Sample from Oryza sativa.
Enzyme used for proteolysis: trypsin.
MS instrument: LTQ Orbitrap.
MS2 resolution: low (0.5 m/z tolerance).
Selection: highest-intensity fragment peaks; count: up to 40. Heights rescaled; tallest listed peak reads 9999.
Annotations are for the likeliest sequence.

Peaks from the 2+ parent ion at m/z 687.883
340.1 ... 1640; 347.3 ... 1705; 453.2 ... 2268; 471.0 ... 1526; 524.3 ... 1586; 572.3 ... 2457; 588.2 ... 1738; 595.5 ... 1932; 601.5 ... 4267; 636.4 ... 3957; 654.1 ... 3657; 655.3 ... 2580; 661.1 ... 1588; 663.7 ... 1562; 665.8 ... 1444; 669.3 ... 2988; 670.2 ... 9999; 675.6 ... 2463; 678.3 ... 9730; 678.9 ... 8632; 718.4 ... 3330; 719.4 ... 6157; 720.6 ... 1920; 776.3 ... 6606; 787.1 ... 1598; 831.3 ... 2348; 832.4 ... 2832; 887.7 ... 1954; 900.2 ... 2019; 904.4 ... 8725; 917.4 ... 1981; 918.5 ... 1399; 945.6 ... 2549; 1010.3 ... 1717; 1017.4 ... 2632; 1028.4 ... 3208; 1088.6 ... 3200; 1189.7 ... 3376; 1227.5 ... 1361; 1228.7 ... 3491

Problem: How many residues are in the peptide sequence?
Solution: Length: 13 residues.

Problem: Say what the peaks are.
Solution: 347.3 [y3] | 588.2 [y5] | 776.3 [y7] | 904.4 [y8] | 1017.4 [y9] | 1088.6 [y10] | 1189.7 [y11] | 595.5 [y11 2+] | 471.0 [b5] | 787.1 [b8] | 900.2 [b9] | 1028.4 [b10] | 1228.7 [b12] | 340.1 [b4-H2O] | 453.2 [b5-H2O] | 669.3 [b7-NH3] | 678.9 [prec-H2O 2+]

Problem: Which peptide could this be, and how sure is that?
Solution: GQTAIQSTIQSIK - 99%